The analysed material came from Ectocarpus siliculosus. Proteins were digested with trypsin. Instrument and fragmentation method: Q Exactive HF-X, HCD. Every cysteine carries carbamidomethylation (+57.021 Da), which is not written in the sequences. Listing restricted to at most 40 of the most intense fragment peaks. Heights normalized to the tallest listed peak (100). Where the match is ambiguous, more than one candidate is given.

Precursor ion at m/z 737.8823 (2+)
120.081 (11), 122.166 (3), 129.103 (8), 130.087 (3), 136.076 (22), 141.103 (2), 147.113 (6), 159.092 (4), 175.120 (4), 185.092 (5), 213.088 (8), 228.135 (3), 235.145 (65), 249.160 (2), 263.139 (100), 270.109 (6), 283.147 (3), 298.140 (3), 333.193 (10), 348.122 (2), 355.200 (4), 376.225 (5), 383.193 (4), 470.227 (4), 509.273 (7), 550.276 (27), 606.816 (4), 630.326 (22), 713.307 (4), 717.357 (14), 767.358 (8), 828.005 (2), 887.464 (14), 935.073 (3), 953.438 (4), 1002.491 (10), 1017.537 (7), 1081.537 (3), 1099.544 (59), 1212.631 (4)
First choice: VYIPDGLSPAEWK, 0.99
Chemical formula: C70H103N15O20
Calculated mass: 1473.7504 Da
Precursor mass error: -0.2 ppm
Bond coverage: 8 of 12
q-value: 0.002
From protein: MRPL25 domain-containing protein (Esi_0058_0050, D7G4S4)
Location: 44-56
Organism: Ectocarpus siliculosus
Observed mass: 1473.750 Da
Termini: one end was not made by the enzyme
Order not fixed by the main ion series: V1-Y2, G6-L7, P9-E11
Interpreted peaks: 129.103: y(1)-H2O; 130.087: y(1)-NH3; 136.076: Y immonium; 147.113: y(1); 159.092: W immonium; 185.092: SP internal; 213.088: PD internal; 235.145: a(2); 263.139: b(2); 270.109: PDG internal; 298.140: PAE internal; 333.193: y(2); 355.200: GLSP internal; 376.225: b(3); 383.193: IPDG internal; 470.227: PDGLS internal; 550.276: y(10)^2+; 606.816: y(11)^2+; 630.326: y(5); 717.357: y(6); 887.464: y(8); 1002.491: y(9); 1081.537: y(10)-H2O; 1099.544: y(10); 1212.631: y(11)